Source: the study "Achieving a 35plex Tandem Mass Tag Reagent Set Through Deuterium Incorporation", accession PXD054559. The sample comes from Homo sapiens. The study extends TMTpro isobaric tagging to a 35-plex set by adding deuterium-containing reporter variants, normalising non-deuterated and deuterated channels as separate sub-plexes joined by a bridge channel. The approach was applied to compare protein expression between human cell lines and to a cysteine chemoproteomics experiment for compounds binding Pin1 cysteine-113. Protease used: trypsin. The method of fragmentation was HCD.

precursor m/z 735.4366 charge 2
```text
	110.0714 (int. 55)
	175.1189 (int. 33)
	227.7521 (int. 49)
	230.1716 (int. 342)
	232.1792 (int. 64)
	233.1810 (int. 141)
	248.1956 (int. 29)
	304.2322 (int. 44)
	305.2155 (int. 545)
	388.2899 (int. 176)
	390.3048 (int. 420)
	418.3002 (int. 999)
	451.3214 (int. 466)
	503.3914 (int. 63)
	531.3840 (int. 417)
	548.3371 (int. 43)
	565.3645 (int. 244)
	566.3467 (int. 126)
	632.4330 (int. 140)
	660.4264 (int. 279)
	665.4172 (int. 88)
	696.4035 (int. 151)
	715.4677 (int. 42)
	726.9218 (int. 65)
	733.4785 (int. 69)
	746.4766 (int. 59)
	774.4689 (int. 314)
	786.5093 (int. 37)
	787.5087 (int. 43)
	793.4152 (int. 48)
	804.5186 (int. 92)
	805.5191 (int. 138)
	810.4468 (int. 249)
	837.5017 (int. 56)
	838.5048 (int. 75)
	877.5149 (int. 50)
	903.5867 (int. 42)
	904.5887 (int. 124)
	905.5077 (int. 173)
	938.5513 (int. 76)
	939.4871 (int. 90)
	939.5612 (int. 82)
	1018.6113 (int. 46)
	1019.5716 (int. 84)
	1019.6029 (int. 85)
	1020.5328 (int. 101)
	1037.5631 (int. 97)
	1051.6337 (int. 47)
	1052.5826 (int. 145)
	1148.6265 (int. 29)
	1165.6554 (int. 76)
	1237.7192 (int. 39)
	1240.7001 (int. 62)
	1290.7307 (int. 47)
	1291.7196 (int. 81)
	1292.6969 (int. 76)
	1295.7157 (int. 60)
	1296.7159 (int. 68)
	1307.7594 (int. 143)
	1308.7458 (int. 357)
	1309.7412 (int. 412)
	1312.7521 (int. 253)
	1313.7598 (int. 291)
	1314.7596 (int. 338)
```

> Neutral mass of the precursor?
1468.859 Da; that is (m/z − 1.00728) times 2.

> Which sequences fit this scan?
(+304.21)-LLENMNK(+304.21)
Assignment confidence: very strong, 99%

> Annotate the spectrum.
451.3214 [y(1)]; 565.3645 [y(2)]; 696.4035 [y(3)]; 810.4468 [y(4)]; 939.4871 [y(5)]; 1052.5826 [y(6)]; 418.3002 [b(1)]; 531.3840 [b(2)]; 660.4264 [b(3)]; 774.4689 [b(4)]; 905.5077 [b(5)]; 548.3371 [y(2)-NH3]; 793.4152 [y(4)-NH3]; 390.3048 [a(1)]; 503.3914 [a(2)]; 632.4330 [a(3)]; 746.4766 [a(4)]; 877.5149 [a(5)]; 726.9218 [precursor-NH3++]; 305.2155 [cleaved tag]

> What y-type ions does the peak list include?
y1, y2, y3, y4, y5 and y6.